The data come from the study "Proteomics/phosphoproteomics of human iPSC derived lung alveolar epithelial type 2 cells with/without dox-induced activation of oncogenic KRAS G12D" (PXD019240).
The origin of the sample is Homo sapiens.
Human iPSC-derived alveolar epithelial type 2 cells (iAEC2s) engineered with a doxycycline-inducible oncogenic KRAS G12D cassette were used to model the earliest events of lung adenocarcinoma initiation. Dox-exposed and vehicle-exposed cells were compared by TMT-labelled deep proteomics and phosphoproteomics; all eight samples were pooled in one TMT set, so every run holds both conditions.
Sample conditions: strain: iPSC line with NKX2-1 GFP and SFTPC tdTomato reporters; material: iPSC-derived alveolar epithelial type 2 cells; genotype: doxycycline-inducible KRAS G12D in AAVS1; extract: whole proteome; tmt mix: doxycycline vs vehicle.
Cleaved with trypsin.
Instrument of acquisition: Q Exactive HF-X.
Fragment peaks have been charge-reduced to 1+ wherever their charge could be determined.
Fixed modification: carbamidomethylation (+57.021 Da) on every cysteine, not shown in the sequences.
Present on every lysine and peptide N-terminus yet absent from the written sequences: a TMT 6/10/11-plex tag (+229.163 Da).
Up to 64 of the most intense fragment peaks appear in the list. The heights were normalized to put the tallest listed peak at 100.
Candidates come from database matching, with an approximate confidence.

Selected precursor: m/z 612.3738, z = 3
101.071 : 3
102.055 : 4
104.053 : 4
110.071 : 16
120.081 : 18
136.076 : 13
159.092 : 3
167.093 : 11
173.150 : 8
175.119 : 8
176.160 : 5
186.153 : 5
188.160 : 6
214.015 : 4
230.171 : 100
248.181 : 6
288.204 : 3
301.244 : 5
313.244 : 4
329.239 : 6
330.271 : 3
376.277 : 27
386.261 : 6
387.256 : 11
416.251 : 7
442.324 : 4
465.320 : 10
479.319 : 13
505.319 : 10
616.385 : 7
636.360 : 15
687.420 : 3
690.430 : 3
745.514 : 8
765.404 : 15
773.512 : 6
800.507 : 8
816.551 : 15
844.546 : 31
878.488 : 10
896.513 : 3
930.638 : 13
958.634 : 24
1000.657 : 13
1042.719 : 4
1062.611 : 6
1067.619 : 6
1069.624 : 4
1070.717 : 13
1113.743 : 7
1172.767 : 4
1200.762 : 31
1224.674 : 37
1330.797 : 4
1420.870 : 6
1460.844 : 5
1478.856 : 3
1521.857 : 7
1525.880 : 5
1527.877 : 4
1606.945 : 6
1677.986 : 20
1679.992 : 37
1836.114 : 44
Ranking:
- WKALIEMEK (confidence 0.99)
Modifications: only the fixed ones | Molecular formula: C77[13C]12H146N15[15N]3O20S | Theoretical neutral mass: 1834.0995 Da | Precursor error: +0.0 ppm | Share of listed intensity explained: 41% | Bonds covered: 8 of 8 | Measured neutral mass: 1834.100 Da | Stretches of unproven order: none
Marked peaks: E immonium at 102.055 | M immonium at 104.053 | W immonium at 159.092 | cleaved tag at 230.171 | y1 at 376.277 | b2(2+) at 387.256 | b1 at 416.251 | b4(2+) at 479.319 | y2 at 505.319 | y3 at 636.360 | a2 at 745.514 | y4 at 765.404 | b2 at 773.512 | a3 at 816.551 | b3 at 844.546 | y5 at 878.488 | a5 at 1042.719 | y7 at 1062.611 | b5 at 1070.717 | b7 at 1330.797